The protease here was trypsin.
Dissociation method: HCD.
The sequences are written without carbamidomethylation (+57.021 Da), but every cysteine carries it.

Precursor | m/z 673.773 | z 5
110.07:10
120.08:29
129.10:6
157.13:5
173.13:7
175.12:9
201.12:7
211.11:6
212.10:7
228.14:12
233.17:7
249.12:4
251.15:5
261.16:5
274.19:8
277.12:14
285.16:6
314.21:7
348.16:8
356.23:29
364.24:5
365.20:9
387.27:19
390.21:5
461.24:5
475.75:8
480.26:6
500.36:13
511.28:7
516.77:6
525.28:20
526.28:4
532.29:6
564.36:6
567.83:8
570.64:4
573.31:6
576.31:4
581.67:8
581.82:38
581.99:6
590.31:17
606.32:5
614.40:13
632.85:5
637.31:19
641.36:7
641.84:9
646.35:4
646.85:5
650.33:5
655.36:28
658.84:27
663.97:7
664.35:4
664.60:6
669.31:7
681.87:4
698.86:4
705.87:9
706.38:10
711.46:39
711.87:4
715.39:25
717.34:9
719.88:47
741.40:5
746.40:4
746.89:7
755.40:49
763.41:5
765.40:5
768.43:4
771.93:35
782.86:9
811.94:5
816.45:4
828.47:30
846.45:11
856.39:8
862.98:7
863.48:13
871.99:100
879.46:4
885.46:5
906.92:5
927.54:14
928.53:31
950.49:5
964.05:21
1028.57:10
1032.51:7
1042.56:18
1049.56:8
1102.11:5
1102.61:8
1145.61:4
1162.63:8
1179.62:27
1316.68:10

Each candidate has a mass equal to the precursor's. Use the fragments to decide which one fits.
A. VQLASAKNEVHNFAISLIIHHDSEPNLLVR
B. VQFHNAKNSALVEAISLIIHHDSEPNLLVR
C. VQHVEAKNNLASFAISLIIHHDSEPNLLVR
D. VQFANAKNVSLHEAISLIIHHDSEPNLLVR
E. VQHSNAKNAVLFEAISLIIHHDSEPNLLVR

Candidate E.

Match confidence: almost certain, 99%
Ion assignments:
- y15++, 871.99
- b14++, 755.40
- b13++, 719.88
- y6, 711.46
- b11++, 581.82
- y13++, 771.93
- y16++, 928.53
- y14++, 828.47
- y6++, 356.23
- imm F, 120.08
- b12++, 655.36
- y10, 1179.62
- y11++, 658.84
- y12++, 715.39
- y17++, 964.05
- b10++, 525.28
- b6, 637.31
- y3, 387.27
- y9, 1042.56
- y10++, 590.31
- y8, 927.54
- internal-FE, 277.12
- y4, 500.36
- y5, 614.40
- y15-NH3++, 863.48
- b2, 228.14
- b16-H2O++, 846.45
- imm H, 110.07
- y12-H2O++, 706.38
- y18++, 1028.57
- y11, 1316.68
- y1, 175.12
- b3, 365.20
- internal-FEA, 348.16
- y19++ M+1, 1102.61
- b9++, 475.75
- b11, 1162.63
- y2, 274.19
- b10, 1049.56
- b14-NH3++, 746.89
- y15-H2O++, 862.98
- internal-ISL, 314.21
- internal-IS, 201.12
- internal-LF-CO, 233.17
- internal-PN, 212.10
- internal-IS-CO, 173.13
- internal-NAV, 285.16
- b11-NH3++, 573.31
- b13+++, 480.26
- b2-NH3, 211.11
- b10-NH3++, 516.77
- b9, 950.49
- y13-NH3++, 763.41
- internal-LF, 261.16
- y19++, 1102.11
- internal-IIH, 364.24
- b7, 765.40
- b24+++, 885.46
- y11-NH3++, 650.33
- internal-LFEA, 461.24
- internal-LFE, 390.21
- b12-NH3++, 646.85
- internal-IH, 251.15
- b15++, 811.94
- b11-NH3, 1145.61
- b14-H2O++, 746.40
- b16+++, 570.64
- internal-FE-CO, 249.12